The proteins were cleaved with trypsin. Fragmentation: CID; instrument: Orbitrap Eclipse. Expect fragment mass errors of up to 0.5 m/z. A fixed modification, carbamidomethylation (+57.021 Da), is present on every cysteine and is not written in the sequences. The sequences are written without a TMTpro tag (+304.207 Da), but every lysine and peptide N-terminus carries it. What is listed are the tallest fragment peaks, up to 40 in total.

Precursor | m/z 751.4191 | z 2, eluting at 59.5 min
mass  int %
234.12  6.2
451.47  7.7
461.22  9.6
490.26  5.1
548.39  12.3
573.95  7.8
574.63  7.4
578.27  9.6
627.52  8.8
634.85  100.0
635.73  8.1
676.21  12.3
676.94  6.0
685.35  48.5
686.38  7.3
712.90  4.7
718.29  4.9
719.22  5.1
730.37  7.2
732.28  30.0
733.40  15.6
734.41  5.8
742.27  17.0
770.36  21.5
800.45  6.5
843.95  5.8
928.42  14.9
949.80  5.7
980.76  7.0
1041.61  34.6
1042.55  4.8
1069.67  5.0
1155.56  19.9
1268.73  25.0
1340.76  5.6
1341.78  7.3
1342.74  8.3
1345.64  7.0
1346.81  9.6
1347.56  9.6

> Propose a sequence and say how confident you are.
GQNQPVLNITN
P(correct): 99%

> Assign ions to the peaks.
234.12 (y2) | 461.22 (y4) | 490.26 (b2) | 732.28 (b4) | 733.40 (b4 M+1) | 742.27 (precursor-H2O^2) | 770.36 (y7) | 928.42 (b6) | 1041.61 (b7) | 1042.55 (b7 M+1) | 1155.56 (b8) | 1268.73 (b9) | 1341.78 (a10)

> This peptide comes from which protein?
Carbamoyl-phosphate synthase [ammonia], mitochondrial (Cps1, Q8C196), residues 317 to 327.

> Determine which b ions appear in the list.
b2, b4, b6, b7, b8 and b9.

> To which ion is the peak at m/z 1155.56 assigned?
m/z 1155.56 is labelled b8, which refers to the first 8 residues (GQNQPVLN), charge 1+.